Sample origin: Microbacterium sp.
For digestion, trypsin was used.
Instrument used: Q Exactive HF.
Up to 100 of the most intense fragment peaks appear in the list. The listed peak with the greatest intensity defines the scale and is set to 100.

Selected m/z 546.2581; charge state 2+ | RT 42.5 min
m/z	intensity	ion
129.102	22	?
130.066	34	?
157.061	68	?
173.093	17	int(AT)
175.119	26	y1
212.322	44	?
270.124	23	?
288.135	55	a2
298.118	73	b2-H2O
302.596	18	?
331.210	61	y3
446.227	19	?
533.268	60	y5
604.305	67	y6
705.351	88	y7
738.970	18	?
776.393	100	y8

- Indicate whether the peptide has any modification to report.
  None to report.

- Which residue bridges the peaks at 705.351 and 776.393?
  Difference 71.042, in line with alanine (A) (residue mass 71.037).

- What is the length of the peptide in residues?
  10 residues long.

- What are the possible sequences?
  #1 EWATASDGVR (confidence 0.99)